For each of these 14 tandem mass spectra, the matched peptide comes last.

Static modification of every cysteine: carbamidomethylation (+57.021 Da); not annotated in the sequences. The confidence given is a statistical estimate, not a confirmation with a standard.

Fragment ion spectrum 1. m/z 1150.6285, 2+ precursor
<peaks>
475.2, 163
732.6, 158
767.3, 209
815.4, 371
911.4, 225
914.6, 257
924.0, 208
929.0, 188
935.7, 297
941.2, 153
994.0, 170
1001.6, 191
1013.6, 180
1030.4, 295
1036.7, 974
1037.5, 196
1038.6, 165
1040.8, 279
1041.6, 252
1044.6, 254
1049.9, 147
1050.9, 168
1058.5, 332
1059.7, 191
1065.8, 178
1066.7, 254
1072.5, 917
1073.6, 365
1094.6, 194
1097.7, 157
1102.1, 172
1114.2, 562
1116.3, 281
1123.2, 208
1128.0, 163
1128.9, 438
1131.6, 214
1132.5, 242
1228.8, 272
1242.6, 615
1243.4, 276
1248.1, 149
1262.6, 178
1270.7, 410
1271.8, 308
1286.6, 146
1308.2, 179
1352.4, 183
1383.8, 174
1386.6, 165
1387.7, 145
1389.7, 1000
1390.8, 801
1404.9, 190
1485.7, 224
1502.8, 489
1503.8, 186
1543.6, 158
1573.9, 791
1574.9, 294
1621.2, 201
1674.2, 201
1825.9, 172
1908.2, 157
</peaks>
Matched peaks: y5 at 475.2, y9 at 815.4, y10 +V at 914.6, y12 +GT at 1072.5, y14 +GL at 1242.6, y15 +F at 1389.7, y16 +I at 1502.8, y17 +A at 1573.9, y22^2 at 1036.7, b9 at 911.4, b10 +F at 1058.5, b14 at 1386.6, b15 +V at 1485.7, b19 at 1825.9, b11-18 at 1097.7, b10 M+1 at 1059.7, y12 M+1 at 1073.6, y14 M+1 at 1243.4, b14 M+1 at 1387.7, y15 M+1 at 1390.8, y16 M+1 at 1503.8, y17 M+1 at 1574.9
Matches: {"VEPNSTVAIFGLGTVGLAVAEGAK": 0.90}

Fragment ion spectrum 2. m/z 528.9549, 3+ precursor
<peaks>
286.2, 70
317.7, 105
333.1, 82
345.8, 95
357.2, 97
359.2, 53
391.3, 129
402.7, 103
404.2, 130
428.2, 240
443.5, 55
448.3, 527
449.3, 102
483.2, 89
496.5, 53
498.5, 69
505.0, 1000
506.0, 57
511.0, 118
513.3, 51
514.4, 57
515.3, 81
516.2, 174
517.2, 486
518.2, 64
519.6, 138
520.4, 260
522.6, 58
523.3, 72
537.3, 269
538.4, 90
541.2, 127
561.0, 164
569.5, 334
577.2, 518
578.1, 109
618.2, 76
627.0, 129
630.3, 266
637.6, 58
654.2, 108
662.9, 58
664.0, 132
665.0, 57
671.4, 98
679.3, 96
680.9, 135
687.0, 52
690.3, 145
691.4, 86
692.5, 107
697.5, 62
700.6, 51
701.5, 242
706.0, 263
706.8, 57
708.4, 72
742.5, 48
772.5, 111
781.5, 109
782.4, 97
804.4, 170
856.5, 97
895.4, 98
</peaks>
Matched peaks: y3 +ASR at 333.1, y5 +ED at 577.2, y6 +L at 690.3, y6^2 at 345.8, y7 +N at 804.4, y7^2 at 402.7, y12^2 at 679.3, b5 at 537.3, b6^2 +P at 317.7, b7 +F at 781.5, b7^2 at 391.3, b8 +N at 895.4, b9^2 +L at 505.0, b10^2 +E at 569.5, b11^2 +D at 627.0, b13^2 +AS at 706.0, y4 or b8^2 at 448.3, b5 M+1 at 538.4, y5 M+1 at 578.1, y6 M+1 at 691.4
Matches: {"ARPVLPFNLEDASR": 0.99}

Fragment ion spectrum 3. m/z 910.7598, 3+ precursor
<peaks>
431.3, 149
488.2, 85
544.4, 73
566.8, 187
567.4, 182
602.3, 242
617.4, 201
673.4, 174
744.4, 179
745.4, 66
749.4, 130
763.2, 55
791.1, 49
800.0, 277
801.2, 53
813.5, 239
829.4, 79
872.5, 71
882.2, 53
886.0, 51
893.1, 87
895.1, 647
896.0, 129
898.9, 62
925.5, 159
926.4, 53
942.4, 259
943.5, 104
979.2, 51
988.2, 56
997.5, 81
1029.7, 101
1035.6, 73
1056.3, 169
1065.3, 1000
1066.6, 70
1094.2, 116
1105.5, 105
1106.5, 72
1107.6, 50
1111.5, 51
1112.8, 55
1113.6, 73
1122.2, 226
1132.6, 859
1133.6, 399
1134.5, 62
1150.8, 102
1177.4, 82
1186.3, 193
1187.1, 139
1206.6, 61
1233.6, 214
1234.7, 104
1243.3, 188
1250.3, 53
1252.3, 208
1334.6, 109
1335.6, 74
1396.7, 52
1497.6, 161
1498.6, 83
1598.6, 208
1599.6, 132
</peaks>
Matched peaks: y4 at 431.3, y5 +I at 544.4, y6 +E at 673.4, y7 +A at 744.4, y8 +Q at 872.5, y9 +Y at 1035.6, y10 +P at 1132.6, y10^2 at 566.8, y11 +T at 1233.6, y11^2 at 617.4, y12 +Y at 1396.7, y13^2 +Q at 763.2, y14^2 +T at 813.5, y15^2 +Y at 895.1, y16^2 +W at 988.2, y18^2 +PG at 1065.3, y19^2 +N at 1122.2, y21^2 +ME at 1252.3, b4 at 488.2, b5 +N at 602.3, b8 +PGW at 942.4, b9 +Y at 1105.5, b10 +T at 1206.6, b11 +Q at 1334.6, b12 +Y at 1497.6, b12^2 at 749.4, b13 +T at 1598.6, b13^2 at 800.0, b17^2 at 1029.7, b18^2 +E at 1094.2, b19^2 +I at 1150.8, b21^2 +AQ at 1250.3, y15-18^2 at 886.0, y21-18^2 at 1243.3, b8-17 at 925.5, b20^2 or y20^2 at 1186.3, y7 M+1 at 745.4, b8-17 M+1 at 926.4, b8 M+1 at 943.5, b9 M+1 at 1106.5, y10 M+1 at 1133.6, y11 M+1 at 1234.7, b11 M+1 at 1335.6, b12 M+1 at 1498.6, b13 M+1 at 1599.6
Matches: {"NIMENPGWYTQYTPYQAEIAQGR": 0.99}

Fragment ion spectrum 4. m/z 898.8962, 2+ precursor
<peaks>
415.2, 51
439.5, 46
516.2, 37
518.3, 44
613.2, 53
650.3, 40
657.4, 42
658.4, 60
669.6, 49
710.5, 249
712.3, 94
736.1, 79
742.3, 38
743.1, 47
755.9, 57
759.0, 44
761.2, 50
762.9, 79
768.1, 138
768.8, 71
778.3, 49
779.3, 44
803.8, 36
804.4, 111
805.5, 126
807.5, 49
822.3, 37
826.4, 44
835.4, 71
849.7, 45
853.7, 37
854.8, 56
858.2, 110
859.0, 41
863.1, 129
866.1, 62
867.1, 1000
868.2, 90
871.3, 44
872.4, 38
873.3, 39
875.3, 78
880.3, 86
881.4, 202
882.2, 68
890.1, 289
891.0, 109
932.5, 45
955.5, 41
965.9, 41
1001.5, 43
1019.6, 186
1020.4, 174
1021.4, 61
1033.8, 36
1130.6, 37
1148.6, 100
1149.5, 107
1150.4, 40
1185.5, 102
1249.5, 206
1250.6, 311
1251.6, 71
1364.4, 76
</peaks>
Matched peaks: y3 +HMK at 415.2, y5 +LE at 657.4, y6 +M(+15.99) at 804.4, y7 +Q at 932.5, y8 +S at 1019.6, y9 +E at 1148.6, y10 +T at 1249.5, y12^2 +GL at 710.5, y13^2 +D at 768.1, b7 at 778.3, y8-18 at 1001.5, y9-18 at 1130.6, parent-18^2 at 890.1
Matches: {"FDDGLTESQM(+15.99)LEHMK": 0.98}

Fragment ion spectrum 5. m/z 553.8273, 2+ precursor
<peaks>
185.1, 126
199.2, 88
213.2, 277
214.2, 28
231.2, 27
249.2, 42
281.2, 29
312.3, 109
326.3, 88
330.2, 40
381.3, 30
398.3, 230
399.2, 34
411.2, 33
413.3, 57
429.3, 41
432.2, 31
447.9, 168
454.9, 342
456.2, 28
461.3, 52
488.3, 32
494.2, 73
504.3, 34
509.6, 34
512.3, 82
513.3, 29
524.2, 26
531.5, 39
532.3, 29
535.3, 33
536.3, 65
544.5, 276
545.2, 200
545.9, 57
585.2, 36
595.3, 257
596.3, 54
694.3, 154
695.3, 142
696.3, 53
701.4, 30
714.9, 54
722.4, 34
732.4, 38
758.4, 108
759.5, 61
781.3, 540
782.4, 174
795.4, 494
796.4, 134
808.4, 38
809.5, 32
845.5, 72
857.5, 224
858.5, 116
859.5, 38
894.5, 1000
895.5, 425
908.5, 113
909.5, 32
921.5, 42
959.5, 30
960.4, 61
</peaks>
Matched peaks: y4 at 432.2, y5 +Y at 595.3, y6 +V at 694.3, y7 +S at 781.3, y8 +L at 894.5, y8^2 at 447.9, y9^2 +L at 504.3, b2 +VL at 213.2, b3 +L at 326.3, b4 +S at 413.3, b5 +V at 512.3, b9 at 960.4, b5-18 at 494.2, a2 at 185.1, b5 M+1 at 513.3, y5 M+1 at 596.3, y7 M+1 at 782.4, y8 M+1 at 895.5
Matches: {"VLLSVYDGLK": 0.99}

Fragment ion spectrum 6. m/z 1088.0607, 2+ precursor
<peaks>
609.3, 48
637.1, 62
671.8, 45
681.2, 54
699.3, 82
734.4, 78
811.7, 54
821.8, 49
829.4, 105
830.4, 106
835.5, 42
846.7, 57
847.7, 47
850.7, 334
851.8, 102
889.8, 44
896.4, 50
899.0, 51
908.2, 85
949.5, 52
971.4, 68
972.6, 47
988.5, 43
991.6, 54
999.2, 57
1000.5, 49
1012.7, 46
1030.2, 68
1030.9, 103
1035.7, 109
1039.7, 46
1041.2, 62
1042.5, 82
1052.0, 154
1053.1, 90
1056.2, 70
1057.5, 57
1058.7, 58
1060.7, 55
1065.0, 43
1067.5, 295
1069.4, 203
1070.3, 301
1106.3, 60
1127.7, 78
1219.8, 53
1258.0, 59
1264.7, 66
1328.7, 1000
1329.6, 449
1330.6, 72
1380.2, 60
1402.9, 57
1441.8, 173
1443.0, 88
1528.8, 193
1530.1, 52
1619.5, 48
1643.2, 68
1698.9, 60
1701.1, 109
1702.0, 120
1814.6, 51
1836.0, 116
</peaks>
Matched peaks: y9 at 971.4, y12 +PLF at 1328.7, y13 +L at 1441.8, y14 +S at 1528.8, y19^2 at 1030.9, b7 at 734.4, b8-18 at 829.4, b8-17 at 830.4, b10-18 at 1039.7, y9 M+1 at 972.6, y12 M+1 at 1329.6, y13 M+1 at 1443.0
Matches: {"NSFANLSLPLFSM(+15.99)AEPVPPK": 0.90}

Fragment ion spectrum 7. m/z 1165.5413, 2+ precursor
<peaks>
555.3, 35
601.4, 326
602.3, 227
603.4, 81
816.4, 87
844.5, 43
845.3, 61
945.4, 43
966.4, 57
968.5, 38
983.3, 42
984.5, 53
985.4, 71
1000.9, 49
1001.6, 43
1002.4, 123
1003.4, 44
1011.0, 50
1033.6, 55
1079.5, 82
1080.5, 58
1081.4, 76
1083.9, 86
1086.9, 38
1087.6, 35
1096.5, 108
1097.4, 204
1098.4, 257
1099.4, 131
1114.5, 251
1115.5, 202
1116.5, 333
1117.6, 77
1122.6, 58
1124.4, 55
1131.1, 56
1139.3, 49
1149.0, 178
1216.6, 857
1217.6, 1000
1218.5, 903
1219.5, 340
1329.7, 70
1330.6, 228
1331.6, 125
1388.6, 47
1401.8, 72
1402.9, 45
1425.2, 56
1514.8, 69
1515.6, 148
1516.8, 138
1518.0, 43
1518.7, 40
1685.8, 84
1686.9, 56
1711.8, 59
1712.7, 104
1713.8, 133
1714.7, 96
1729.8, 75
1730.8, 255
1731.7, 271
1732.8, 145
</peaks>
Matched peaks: y5 at 601.4, y8 +GSV at 844.5, y9 +T at 945.4, y12 +PSS at 1216.6, y13 +L at 1329.7, y15 +NA at 1514.8, b8 at 816.4, b10 +NA at 1001.6, b11 +L at 1114.5, b18 at 1729.8, b10-18 at 983.3, b10-17 at 984.5, b11-18 at 1096.5, b11-17 at 1097.4, b18-18 at 1711.8, b18-17 at 1712.7, a16 at 1515.6, b11 M+1 at 1115.5, b18-17 M+1 at 1713.8
Matches: {"NDEASEGINALPSSTGSVPDDVR": 0.90}

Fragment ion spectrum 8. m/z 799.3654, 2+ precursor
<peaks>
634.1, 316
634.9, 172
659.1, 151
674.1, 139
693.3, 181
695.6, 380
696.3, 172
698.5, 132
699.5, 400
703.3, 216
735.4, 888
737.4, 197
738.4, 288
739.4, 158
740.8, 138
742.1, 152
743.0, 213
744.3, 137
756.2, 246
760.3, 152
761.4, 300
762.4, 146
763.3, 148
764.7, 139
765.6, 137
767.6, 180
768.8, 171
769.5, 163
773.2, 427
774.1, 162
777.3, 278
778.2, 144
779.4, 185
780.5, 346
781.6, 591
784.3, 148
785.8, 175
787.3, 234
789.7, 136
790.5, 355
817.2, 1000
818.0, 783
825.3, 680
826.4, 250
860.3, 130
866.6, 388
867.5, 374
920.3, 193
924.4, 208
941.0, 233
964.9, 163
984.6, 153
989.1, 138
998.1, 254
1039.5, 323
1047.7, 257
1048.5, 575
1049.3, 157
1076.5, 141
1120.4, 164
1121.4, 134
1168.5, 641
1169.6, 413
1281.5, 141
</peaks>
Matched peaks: y6 at 738.4, y7 +S at 825.3, y8 +V at 924.4, y9 +D at 1039.5, y10 +E at 1168.5, y11 +I at 1281.5, b6 at 674.1, b7 +V at 773.2, b8 +S at 860.3, b7-17 at 756.2, parent-18^2 at 790.5, y6 M+1 at 739.4, b7 M+1 at 774.1, y7 M+1 at 826.4, y10 M+1 at 1169.6
Matches: {"DSNIEDVSSFEDLK": 0.99}

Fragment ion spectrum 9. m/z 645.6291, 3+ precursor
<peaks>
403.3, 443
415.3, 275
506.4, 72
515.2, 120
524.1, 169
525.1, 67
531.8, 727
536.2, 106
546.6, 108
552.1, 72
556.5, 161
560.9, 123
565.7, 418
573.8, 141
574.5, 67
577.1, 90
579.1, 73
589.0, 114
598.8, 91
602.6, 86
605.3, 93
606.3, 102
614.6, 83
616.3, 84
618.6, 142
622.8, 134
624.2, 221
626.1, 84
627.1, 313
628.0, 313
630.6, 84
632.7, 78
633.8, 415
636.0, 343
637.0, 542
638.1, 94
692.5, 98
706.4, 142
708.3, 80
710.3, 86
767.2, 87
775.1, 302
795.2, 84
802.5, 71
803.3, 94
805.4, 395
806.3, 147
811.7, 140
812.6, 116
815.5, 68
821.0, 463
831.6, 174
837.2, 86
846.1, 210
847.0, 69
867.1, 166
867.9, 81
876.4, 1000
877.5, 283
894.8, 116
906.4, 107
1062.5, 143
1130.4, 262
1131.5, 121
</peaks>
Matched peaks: y4 at 524.1, y6 +AL at 708.3, y7 +P at 805.4, y7^2 at 403.3, y8 +T at 906.4, y14^2 at 821.0, y15^2 +M(+15.99) at 894.8, b8^2 at 515.2, b9 +T at 1130.4, b9^2 at 565.7, b10^2 +P at 614.6, b12^2 +AL at 706.4, b10-18^2 at 605.3, y4 M+1 at 525.1, y7 M+1 at 806.3, b9 M+1 at 1131.5
Matches: {"FM(+15.99)EYFHSATPALEYGR": 0.90}

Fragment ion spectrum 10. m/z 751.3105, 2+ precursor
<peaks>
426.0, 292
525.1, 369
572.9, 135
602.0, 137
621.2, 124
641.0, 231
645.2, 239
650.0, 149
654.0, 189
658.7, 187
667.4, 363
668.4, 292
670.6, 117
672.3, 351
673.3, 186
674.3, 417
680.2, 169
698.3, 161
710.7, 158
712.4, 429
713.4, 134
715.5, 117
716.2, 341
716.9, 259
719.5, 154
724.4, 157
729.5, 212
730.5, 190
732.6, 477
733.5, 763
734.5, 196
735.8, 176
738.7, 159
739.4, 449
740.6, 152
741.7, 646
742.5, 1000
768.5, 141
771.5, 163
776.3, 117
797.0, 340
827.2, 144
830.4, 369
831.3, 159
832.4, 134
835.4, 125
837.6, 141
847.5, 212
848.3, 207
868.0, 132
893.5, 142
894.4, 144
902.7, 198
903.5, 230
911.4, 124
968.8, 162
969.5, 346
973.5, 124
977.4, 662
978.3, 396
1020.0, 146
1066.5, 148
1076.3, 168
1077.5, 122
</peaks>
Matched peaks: y5 at 667.4, y6 +Y at 830.4, y7 +M(+15.99) at 977.4, b4 at 426.0, b5 +V at 525.1, b6 +M(+15.99) at 672.3, b7 +Y at 835.4, parent-18^2 at 742.5, b6 M+1 at 673.3, y6 M+1 at 831.3, y7 M+1 at 978.3
Matches: {"(-17.03)-QGQEVM(+15.99)YDFEEK": 0.90}

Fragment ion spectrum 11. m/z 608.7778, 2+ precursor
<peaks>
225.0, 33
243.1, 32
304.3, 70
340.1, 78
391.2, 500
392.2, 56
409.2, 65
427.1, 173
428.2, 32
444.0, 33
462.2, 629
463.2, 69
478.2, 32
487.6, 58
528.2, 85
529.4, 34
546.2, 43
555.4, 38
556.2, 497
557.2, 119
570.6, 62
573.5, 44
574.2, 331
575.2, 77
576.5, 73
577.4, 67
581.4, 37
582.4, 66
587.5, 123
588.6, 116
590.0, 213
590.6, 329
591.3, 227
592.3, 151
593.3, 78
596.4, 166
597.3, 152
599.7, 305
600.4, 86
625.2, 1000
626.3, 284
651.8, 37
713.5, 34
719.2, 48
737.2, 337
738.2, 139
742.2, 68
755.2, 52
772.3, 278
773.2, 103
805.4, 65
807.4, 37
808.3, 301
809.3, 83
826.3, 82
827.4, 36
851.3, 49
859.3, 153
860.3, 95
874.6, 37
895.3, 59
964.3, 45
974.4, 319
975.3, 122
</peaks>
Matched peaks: y3 +SER at 391.2, y4 +A at 462.2, y5 +Y at 625.2, y6 +F at 772.3, y7 +S at 859.3, y8 +D at 974.4, y8^2 at 487.6, b2 +EL at 243.1, b5 +DSF at 592.3, b7 +YA at 826.3, b2-18 at 225.0, b3-18 at 340.1, b4-18 at 427.1, b5-18 at 574.2, b6-18 at 737.2, b7-18 at 808.3, b8-18 at 895.3, parent-18^2 at 599.7, y3 M+1 at 392.2, b4-18 M+1 at 428.2, y4 M+1 at 463.2, b5-18 M+1 at 575.2, b5 M+1 at 593.3, y5 M+1 at 626.3, b6-18 M+1 at 738.2, y6 M+1 at 773.2, b7-18 M+1 at 809.3, b7 M+1 at 827.4, y7 M+1 at 860.3, y8 M+1 at 975.3
Matches: {"ELDSFYASER": 0.99}

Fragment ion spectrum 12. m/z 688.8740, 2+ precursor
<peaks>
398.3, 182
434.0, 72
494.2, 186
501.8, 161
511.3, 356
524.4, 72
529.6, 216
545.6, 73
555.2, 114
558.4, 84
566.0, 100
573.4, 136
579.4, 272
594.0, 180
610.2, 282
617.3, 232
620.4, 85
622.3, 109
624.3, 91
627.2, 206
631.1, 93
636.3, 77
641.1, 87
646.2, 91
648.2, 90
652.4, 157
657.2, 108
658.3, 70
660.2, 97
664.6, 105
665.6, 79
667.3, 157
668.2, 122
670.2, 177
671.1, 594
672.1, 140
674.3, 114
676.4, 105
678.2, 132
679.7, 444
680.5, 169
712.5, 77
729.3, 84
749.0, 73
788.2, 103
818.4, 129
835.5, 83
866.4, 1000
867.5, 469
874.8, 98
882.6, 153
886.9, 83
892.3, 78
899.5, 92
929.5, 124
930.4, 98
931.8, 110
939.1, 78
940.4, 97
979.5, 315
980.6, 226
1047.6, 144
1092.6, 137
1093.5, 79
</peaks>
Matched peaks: y6 at 712.5, y8 +PG at 866.4, y8^2 at 434.0, y9 +L at 979.5, y10 +I at 1092.6, b4 at 398.3, b5 +L at 511.3, y5-17 at 624.3, b5-17 at 494.2, parent-18^2 at 679.7, y8 M+1 at 867.5, y9 M+1 at 980.6, y10 M+1 at 1093.5
Matches: {"ANVILPGATYTEK": 0.90}

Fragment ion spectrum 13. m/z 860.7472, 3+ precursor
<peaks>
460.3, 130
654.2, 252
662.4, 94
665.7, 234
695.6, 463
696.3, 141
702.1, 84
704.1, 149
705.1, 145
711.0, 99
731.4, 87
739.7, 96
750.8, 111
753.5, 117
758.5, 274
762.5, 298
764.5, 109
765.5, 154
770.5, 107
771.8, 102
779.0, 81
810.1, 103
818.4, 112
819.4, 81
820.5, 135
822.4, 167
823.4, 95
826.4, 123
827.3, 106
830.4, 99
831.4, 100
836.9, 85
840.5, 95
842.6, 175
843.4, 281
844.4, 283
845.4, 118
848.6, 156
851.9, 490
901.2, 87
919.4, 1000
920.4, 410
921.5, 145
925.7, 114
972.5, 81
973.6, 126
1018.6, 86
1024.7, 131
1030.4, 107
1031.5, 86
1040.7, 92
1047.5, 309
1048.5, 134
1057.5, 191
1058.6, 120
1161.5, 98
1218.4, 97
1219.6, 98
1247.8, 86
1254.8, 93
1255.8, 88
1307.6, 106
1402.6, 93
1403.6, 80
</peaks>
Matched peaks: y9 at 919.4, y9^2 at 460.3, y10 +Q at 1047.5, y14^2 at 762.5, y16^2 +GV at 840.5, y18^2 +IG at 925.7, y20^2 +GE at 1018.6, b7 at 731.4, b8 +I at 844.4, b11 +GGV at 1057.5, b14^2 +FES at 711.0, y10-17 at 1030.4, b8-18 at 826.4, b14-18 at 1402.6, b15-18^2 at 758.5, y8 or b16-18^2 at 822.4, b16^2 or y16-18^2 at 831.4, b8 M+1 at 845.4, y9 M+1 at 920.4, y10 M+1 at 1048.5, b11 M+1 at 1058.6
Matches: {"VNTETGEIGGVFESIQPSDTDLGSK": 0.90}

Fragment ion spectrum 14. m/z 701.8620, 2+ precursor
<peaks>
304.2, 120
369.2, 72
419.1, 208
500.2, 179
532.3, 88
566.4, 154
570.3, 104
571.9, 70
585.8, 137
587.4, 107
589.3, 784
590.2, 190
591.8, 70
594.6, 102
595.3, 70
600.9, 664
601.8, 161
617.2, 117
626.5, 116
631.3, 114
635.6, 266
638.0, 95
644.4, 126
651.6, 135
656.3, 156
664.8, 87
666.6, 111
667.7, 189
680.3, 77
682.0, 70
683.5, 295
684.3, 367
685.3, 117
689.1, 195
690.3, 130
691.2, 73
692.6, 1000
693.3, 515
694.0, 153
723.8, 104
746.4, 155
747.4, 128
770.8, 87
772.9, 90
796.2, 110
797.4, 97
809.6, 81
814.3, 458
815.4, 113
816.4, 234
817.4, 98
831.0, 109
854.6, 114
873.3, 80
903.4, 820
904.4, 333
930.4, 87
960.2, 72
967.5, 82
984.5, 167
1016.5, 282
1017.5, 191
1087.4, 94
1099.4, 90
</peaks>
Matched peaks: y2 +ER at 304.2, y3 +D at 419.1, y4 +L at 532.3, y5 +G at 589.3, y7 +NI at 816.4, y8 +S at 903.4, y9 +L at 1016.5, y10 +A at 1087.4, y11^2 +T at 595.3, b5 at 500.2, b8 +SNI at 814.3, b10 +GL at 984.5, b11 +D at 1099.4, b4-18 at 369.2, b7-17 at 684.3, b10-17 at 967.5, parent-18^2 at 692.6, y5 M+1 at 590.2, b8 M+1 at 815.4, y7 M+1 at 817.4, y8 M+1 at 904.4, y9 M+1 at 1017.5
Matches: {"VDTALSNIGLDER": 0.99}

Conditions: The sample was sourced from Ceratopteris richardii. The sample was digested using trypsin. Spectra were acquired on Orbitrap Fusion. Fragment tolerance: 0.5 m/z.